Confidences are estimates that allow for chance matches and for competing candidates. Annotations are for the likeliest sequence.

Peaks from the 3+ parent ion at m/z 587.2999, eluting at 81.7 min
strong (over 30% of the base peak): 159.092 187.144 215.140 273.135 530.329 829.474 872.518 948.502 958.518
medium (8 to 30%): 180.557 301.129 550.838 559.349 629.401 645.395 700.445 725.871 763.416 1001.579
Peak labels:
- y6, 645.395
- y9, 872.518
- y10, 1001.579
- b2, 301.129
- a2, 273.135
- Imm-W, 159.092
ID: NWTEDIEGGISSPVKK
Conf.: 90%
Competing matches: none
PTMs: none; Chemical formula: C77H122N20O27; Theoretical neutral mass: 1758.8788 Da; Precursor error: -0.5 ppm; Backbone bonds with an ion: 4 of 15; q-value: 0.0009; Source protein: Nuclear factor 1 C-type (Nfic, P70255); Residues: 312-327; Species: Mus musculus; Residues whose order the peaks leave open: N1-W2, T3-I6, G8-I10, S11-K16
Looks chimeric with: TLEEAVGNIVK (2+), giving b2 215.140, y5 530.329, y6 629.401, y8 829.474, y9 958.518

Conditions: Sample source (organism): Mus musculus. enzyme=trypsin. Mass spectrometer Orbitrap Exploris 480, fragmentation HCD.